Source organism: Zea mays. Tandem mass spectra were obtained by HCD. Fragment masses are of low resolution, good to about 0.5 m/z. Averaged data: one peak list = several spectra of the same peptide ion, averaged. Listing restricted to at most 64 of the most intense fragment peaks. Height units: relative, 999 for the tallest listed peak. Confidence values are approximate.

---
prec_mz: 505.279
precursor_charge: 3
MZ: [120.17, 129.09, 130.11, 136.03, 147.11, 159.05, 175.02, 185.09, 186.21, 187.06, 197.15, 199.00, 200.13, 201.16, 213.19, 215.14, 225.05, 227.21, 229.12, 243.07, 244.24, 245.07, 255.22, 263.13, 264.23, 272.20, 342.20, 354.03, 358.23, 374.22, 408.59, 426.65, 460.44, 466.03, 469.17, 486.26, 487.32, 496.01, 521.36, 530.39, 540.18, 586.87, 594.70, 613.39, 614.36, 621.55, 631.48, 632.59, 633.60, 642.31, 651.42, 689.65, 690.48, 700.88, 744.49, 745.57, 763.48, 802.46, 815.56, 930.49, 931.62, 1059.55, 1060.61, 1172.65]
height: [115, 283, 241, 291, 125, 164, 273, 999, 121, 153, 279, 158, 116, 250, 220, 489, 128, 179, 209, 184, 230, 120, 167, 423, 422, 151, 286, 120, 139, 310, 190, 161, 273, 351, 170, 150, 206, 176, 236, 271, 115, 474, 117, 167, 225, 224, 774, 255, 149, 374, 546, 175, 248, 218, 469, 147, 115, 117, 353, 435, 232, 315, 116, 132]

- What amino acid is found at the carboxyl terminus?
  Lysine, written K.

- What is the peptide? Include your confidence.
  IVELEDALQEARK
ID confidence: 99%
Runners-up: nothing close

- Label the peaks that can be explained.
  129.09 -> y1-H2O; 147.11 -> y1; 185.09 -> a2; 213.19 -> b2; 342.20 -> b3; 354.03 -> y9^3; 374.22 -> y3; 408.59 -> y7^2; 466.03 -> y8^2; 486.26 -> y4-NH3; 530.39 -> y9^2; 586.87 -> y10^2; 613.39 -> y5-H2O; 614.36 -> y5-NH3; 631.48 -> y5; 632.59 -> y5 13C; 651.42 -> y11^2; 700.88 -> y12^2; 744.49 -> y6; 745.57 -> y6 13C; 815.56 -> y7; 930.49 -> y8; 931.62 -> y8 13C; 1059.55 -> y9; 1060.61 -> y9 13C; 1172.65 -> y10

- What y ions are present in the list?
  y1, y3, y5, y6, y7, y8, y9, y10, y11 and y12.

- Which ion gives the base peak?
  For m/z 185.09, the assignment is a2: the first 2 residues (IV), charge 1+, minus CO.